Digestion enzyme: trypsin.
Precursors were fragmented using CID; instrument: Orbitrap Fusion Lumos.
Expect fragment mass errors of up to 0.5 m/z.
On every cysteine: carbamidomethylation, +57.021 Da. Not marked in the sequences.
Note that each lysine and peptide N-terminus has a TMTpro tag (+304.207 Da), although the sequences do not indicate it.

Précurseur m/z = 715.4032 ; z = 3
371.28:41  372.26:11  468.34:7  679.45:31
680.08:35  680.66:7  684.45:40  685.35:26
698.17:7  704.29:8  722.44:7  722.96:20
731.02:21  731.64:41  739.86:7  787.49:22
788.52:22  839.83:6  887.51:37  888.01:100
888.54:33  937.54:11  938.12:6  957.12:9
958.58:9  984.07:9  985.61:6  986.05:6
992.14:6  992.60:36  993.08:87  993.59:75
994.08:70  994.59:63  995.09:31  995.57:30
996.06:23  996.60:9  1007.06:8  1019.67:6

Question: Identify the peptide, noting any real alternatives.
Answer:
1. YTDQLKPFGDVPR, 0.99

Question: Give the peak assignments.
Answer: y3 (371.28); y7 (787.49); y10++ (731.02); b3 (684.45); b6++ (679.45); b10++ (887.51); b12++ (985.61); y3 13C (372.26)